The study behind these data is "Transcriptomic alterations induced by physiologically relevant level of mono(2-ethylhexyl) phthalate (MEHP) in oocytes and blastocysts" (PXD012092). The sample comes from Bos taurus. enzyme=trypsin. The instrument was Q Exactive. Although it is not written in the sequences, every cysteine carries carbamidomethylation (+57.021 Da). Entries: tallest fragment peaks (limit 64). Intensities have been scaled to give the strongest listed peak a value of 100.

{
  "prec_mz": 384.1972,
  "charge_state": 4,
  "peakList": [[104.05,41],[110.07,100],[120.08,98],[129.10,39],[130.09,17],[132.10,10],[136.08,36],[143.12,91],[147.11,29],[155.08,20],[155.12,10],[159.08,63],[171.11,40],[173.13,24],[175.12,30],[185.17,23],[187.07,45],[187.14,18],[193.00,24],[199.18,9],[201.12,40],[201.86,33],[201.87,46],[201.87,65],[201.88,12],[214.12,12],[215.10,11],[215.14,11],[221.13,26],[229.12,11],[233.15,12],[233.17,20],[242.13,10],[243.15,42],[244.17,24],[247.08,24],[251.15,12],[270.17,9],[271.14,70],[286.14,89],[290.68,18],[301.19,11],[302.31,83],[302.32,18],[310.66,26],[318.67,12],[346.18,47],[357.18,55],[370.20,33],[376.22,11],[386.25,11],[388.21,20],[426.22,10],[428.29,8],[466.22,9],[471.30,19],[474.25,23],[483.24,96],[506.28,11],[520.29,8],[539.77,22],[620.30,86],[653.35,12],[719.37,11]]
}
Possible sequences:
1) AVDAVMDLVHHGNR	99%
Chemical formula: C64H104N22O20S | Theoretical neutral mass: 1532.7518 Da | Explained intensity: 39% | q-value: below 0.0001 | Protein: Cysteine--tRNA ligase, mitochondrial (CARS2, Q2KIF8) | Position in protein: 411-424 | Organism: Bos taurus | Neutral mass: 1532.760 Da
Labelled peaks: 104.05: imm. M; 110.07: imm. H; 143.12: a2; 171.11: b2; 175.12: y1; 242.13: y4^2; 286.14: b3; 310.66: y5^2; 346.18: y3; 357.18: b4; 466.22: y4-17; 474.25: y8^2; 483.24: y4; 539.77: y9^2; 620.30: y5; 719.37: y6